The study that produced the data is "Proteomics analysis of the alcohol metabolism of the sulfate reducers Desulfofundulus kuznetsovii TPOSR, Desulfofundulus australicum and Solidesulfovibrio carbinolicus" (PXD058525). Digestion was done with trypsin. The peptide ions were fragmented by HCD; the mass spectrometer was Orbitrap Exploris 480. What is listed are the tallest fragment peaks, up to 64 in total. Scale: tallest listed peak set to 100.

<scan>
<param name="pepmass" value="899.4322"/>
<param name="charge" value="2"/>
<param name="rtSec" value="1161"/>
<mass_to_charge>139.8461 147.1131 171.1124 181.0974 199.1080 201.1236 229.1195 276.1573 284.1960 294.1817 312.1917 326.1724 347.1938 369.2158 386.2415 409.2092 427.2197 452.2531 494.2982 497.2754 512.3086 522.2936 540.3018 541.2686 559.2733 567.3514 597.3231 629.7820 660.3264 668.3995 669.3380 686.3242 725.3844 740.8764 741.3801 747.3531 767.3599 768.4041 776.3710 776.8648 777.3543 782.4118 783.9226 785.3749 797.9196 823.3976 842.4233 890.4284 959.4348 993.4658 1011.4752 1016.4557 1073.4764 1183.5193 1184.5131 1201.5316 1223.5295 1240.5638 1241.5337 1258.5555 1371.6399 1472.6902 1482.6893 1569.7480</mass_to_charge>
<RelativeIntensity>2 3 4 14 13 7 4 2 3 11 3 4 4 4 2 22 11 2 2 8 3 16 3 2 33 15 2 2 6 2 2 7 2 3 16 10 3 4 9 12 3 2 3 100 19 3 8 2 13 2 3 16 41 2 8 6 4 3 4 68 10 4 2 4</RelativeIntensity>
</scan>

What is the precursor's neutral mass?
Neutral mass = 2 × (m/z − 1.00728) = 1796.850 Da.

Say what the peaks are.
y1 +K: 147.1131
y2 +E: 276.1573
y3 +A: 347.1938
y5 +PD: 559.2733
y6 +T: 660.3264
y7 +S: 747.3531
y9 +PD: 959.4348
y10 +G: 1016.4557
y11 +G: 1073.4764
y12 +Q: 1201.5316
y13 +G: 1258.5555
y13++: 629.7820
y14 +I: 1371.6399
y14++: 686.3242
y15 +T: 1472.6902
y16 +P: 1569.7480
y16++: 785.3749
b2 +DL: 229.1195
b3 +P: 326.1724
b4 +T: 427.2197
b5 +I: 540.3018
b6 +G: 597.3231
b7 +Q: 725.3844
b8 +G: 782.4118
y5-H2O: 541.2686
y12-H2O: 1183.5193
y12-NH3: 1184.5131
y13-NH3: 1241.5337
y16-H2O++: 776.3710
y16-NH3++: 776.8648
b4-H2O: 409.2092
b5-H2O: 522.2936
a2: 201.1236
a5: 512.3086
p-H2O++: 890.4284
internal IG: 171.1124
internal PT-H2O: 181.0974
internal PT: 199.1080
internal LPT-H2O: 294.1817
internal LPT: 312.1917
internal PTIG: 369.2158
internal PTIGQ: 497.2754

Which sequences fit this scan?
DLPTIGQGGPDSTPDAEK
Posterior probability: 0.99
Not ruled out: none found